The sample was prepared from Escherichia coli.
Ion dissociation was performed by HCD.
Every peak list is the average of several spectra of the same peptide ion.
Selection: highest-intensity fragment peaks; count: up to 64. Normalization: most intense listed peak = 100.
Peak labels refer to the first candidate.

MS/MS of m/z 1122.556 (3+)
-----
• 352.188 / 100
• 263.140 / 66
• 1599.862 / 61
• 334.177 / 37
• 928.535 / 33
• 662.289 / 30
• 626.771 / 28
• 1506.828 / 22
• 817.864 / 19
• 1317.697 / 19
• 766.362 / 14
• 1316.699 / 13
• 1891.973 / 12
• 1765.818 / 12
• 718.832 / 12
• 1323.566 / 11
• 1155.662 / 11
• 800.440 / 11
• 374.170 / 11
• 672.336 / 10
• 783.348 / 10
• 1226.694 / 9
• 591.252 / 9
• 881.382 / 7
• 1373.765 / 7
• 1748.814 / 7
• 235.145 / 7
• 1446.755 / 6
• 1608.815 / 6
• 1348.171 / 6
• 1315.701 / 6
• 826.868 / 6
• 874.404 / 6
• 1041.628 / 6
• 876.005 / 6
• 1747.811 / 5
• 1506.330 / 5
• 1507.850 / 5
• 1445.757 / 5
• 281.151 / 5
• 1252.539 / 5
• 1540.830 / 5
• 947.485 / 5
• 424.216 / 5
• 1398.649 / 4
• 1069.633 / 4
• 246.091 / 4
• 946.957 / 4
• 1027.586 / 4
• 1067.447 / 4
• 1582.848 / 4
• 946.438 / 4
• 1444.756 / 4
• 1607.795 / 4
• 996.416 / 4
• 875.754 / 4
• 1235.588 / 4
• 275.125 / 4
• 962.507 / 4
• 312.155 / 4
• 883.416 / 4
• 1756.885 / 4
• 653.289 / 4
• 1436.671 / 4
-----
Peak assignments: 928.535 is y8, 1041.628 is y9 +L, 275.125 is b2 +HH, 766.362 is b6, 881.382 is b7 +N(deam), 996.416 is b8 +N(deam), 1067.447 is b9 +A, 591.252 is b10++ +N, 1252.539 is b11 +A, 626.771 is b11++, 1323.566 is b12 +A, 662.289 is b12++, 1436.671 is b13 +L, 718.832 is b13++, 783.348 is b14++ +E, 826.868 is b15++ +S, 1765.818 is b16 +L, 883.416 is b16++, 1582.848 is y14-H2O, 653.289 is b12-H2O++, 817.864 is b15-H2O++, 1747.811 is b16-H2O, 874.404 is b16-H2O++, 374.170 is internal-PEF, 1748.814 is b16-H2O isotope
Peptide call: HHQTYVN(deam)N(deam)ANAALESLPEFAN(deam)LPVEELITK
Confidence: high, 90%
Other candidates: n/a
Modified residues: deamidation on N7, deamidation on N8 and deamidation on N21
Elemental formula: C150H229N37O51
Calculated mass: 3364.6463 Da
Protein match: Superoxide dismutase [Mn] (sodA, P00448)
Position in protein: 31-60
Protein's organism: Escherichia coli